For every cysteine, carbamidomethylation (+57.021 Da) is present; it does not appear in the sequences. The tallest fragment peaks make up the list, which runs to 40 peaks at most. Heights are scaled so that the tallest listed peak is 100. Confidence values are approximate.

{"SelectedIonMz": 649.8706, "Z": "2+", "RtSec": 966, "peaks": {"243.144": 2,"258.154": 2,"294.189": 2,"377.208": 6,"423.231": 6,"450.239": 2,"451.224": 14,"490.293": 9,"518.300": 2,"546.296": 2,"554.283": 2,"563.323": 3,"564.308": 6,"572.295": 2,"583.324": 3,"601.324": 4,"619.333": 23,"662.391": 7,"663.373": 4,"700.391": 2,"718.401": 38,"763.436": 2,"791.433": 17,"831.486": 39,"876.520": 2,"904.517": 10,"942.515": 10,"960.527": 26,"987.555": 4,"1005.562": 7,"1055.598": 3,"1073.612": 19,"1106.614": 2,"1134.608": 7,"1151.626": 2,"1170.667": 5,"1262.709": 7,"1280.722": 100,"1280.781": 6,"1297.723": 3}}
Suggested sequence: QPLELVELTEK
Conf.: very high
Other candidates: -
PTMs: none; Theoretical neutral mass: 1297.7129 Da; Matched intensity: 64%; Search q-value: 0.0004; Stretches of unproven order: T9-K11
Identified fragments: y3 at 377.21, y4 at 490.29, y5 at 619.33, y6 at 718.40, y7 at 831.49, y8 at 960.53, y9 at 1073.61, y10 at 1170.67, y5-H2O at 601.32, y6-H2O at 700.39, y8-H2O at 942.52, y9-H2O at 1055.60, b4-H2O at 450.24, b4-NH3 at 451.22, b5-H2O at 563.32, b5-NH3 at 564.31, b6-H2O at 662.39, b6-NH3 at 663.37, b7-H2O at 791.43, b8-H2O at 904.52, b9-H2O at 1005.56, b10-H2O at 1134.61

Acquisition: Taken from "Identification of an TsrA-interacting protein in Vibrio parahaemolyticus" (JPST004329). The sample: organism: Vibrio parahaemolyticus; strain: RIMD2210633. Protease used: trypsin.